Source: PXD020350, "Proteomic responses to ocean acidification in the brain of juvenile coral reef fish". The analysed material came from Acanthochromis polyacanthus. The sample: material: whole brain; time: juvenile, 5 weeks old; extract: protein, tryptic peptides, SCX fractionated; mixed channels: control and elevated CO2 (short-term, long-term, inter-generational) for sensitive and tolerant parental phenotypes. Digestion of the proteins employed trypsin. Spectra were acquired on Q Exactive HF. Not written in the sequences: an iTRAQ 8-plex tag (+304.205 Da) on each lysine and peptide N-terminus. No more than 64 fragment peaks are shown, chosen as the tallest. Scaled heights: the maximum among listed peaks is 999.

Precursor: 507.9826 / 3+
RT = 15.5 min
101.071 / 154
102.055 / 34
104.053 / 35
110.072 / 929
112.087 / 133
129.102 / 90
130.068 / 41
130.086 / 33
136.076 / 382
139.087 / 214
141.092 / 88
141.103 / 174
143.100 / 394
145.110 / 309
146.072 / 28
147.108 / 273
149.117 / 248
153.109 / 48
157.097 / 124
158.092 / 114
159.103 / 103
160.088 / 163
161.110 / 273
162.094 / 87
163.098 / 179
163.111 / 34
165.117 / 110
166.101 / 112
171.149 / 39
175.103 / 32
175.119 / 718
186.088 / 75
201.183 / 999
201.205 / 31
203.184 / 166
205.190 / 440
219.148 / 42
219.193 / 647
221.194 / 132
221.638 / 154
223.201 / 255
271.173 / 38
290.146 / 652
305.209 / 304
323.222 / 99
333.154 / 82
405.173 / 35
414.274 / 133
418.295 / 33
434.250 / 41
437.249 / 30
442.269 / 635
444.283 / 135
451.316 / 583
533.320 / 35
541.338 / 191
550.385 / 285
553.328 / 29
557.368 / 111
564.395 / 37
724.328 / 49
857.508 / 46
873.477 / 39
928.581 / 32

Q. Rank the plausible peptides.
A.
1. HVFGQVVK: very strong, 99%

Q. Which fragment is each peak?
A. 101.071 is Q immonium, 110.072 is H immonium, 221.638 is b1^2+, 271.173 is b2^2+, 305.209 is tag ion, 333.154 is internal FGQ, 414.274 is a1, 437.249 is b5^2+, 442.269 is b1, 451.316 is y1, 541.338 is b2, 550.385 is y2, 873.477 is b5

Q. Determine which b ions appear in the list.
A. b1, b2 and b5.

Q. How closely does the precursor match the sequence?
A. Using the theoretical m/z of 507.9836, one obtains an error of -1.9 ppm.

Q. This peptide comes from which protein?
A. Coronin (A0A3Q1EP06), residues 66 to 73 (not unique: other genes encoding it, 1).

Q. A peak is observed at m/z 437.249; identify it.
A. Assignment for m/z 437.249: b5^2+, i.e. the first 5 residues (HVFGQ), charge 2+.